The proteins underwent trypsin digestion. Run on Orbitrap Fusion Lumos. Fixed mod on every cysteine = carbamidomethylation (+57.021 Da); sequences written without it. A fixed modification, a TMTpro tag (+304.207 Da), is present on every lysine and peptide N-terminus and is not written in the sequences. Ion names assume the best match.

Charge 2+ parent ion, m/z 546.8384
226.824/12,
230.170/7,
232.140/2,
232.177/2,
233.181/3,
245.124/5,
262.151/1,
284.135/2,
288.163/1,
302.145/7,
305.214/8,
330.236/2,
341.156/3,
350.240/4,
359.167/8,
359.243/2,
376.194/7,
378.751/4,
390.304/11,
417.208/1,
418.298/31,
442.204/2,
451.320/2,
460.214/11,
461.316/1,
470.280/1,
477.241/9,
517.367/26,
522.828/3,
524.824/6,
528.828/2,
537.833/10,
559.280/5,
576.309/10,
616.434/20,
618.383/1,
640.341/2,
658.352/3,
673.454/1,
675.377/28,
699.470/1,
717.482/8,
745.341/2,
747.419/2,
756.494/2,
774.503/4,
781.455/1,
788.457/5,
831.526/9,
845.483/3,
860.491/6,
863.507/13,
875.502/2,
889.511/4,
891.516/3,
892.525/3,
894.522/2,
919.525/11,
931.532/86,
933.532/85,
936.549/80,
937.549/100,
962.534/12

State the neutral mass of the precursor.
Applying (m/z − 1.00728) × 2 yields 1091.662 Da.

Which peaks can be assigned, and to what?
y2-NH3 245.124; y2 262.151; y3-NH3 302.145; intact tag 305.214; y4-NH3 359.167; y4 376.194; a1 390.304; b1 418.298; y5-NH3 460.214; y5 477.241; b2 517.367; precursor-H2O^2 537.833; y6-NH3 559.280; y6 576.309; b3 616.434; y7-NH3 658.352; y7 675.377; b4-H2O 699.470; b4 717.482; b5-H2O 756.494; b5 774.503; b6 831.526

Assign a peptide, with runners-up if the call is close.
IVVTGGSR
Posterior probability: 99%

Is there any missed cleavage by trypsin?
Zero missed sites.

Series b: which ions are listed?
b1, b2, b3, b4, b5 and b6.